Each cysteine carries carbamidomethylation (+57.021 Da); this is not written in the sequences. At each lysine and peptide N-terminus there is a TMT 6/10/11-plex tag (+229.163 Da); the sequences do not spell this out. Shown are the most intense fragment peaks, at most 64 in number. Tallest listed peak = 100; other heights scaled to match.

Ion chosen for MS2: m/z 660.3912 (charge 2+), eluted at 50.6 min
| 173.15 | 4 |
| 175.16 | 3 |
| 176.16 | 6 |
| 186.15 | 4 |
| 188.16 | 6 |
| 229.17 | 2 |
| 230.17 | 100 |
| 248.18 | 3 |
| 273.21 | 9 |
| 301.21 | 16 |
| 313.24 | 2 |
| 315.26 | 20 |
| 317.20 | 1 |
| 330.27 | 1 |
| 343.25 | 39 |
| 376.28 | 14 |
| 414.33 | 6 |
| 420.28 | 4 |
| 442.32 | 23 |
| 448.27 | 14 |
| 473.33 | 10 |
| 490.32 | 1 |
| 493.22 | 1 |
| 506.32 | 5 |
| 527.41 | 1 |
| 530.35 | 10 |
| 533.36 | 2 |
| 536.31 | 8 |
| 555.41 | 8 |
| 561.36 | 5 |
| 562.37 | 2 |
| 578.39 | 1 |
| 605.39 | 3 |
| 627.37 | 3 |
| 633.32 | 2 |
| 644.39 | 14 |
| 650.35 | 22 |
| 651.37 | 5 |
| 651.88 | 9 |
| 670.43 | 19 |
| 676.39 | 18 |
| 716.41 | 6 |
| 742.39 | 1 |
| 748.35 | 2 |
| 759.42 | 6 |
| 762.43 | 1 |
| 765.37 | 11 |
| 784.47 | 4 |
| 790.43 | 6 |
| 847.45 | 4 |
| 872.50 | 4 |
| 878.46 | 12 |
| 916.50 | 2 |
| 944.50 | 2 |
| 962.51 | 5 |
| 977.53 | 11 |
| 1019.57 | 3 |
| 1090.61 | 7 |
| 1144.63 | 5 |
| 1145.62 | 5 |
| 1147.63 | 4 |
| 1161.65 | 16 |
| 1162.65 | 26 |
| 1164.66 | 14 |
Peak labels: 230.17 is intact tag | 676.39 is b4 | 301.21 is b1 | 376.28 is y1 | 644.39 is y4 | 448.27 is b2 | 530.35 is y3 | 473.33 is y2 | 651.88 is precursor-NH3++ | 273.21 is a1 | 759.42 is y5 | 790.43 is b5 | 561.36 is b3 | 420.28 is a2 | 872.50 is y6 | 847.45 is b6 | 1019.57 is y7 | 627.37 is y4-NH3 | 533.36 is a3 | 944.50 is b7 | 916.50 is a7 | 762.43 is a5 | 742.39 is y5-NH3
Likeliest peptide: AFLDNGPK
How sure: almost certain
Modifications: only the fixed ones
Formula: C55[13C]8H100N12[15N]2O16
Calculated mass: 1318.7651 Da
Precursor error: +2.1 ppm
Explained intensity: 44%
Backbone bonds with an ion: 7 of 7
Measured neutral mass: 1318.768 Da
Order not shown by the fragments: none

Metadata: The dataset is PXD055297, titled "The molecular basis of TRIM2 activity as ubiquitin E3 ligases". Species in the dataset: Homo sapiens and Mus musculus. Sample conditions: method: TMT isobaric labelling, high pH reversed-phase fractionation, nanoLC-MS/MS DDA; fraction: fraction 3. Proteins were digested with trypsin. The method of fragmentation was HCD.